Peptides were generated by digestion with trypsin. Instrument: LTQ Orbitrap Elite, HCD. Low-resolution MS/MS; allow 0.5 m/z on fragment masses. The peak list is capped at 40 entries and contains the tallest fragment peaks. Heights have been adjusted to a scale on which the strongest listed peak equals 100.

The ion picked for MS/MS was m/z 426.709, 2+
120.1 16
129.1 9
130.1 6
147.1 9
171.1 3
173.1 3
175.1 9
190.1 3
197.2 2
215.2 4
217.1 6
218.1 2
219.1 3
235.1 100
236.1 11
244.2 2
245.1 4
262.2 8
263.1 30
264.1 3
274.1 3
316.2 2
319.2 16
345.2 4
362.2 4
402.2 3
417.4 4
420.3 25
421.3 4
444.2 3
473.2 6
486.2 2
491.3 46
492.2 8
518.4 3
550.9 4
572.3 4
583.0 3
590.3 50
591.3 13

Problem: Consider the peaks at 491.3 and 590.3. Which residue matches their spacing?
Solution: The difference is 99.0, which corresponds to valine (V), residue mass 99.1.

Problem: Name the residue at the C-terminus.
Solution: Lysine [K].

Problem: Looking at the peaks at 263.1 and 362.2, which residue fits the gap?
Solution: The distance between the peaks is 99.1, which fits the residue mass of valine (V), 99.1.

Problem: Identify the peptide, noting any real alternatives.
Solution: {"DFVATGDK": 0.99}

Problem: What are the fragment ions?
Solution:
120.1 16 imm(F)
129.1 9 y1-18
130.1 6 ?
147.1 9 y1
171.1 3 ?
173.1 3 ?
175.1 9 ?
190.1 3 ?
197.2 2 ?
215.2 4 ?
217.1 6 ?
218.1 2 ?
219.1 3 ?
235.1 100 a2
236.1 11 ?
244.2 2 y2-18
245.1 4 ?
262.2 8 y2
263.1 30 b2
264.1 3 ?
274.1 3 ?
316.2 2 ?
319.2 16 y3
345.2 4 ?
362.2 4 b3
402.2 3 y4-18
417.4 4 ?
420.3 25 y4
421.3 4 y4 isotope
444.2 3 ?
473.2 6 y5-18
486.2 2 ?
491.3 46 y5
492.2 8 y5 isotope
518.4 3 ?
550.9 4 ?
572.3 4 y6-18
583.0 3 ?
590.3 50 y6
591.3 13 b6

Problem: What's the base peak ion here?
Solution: The peak at m/z 235.1 belongs to a2, i.e. the first 2 residues (DF), charge 1+, minus CO.

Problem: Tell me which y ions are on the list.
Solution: y1, y2, y3, y4, y5 and y6.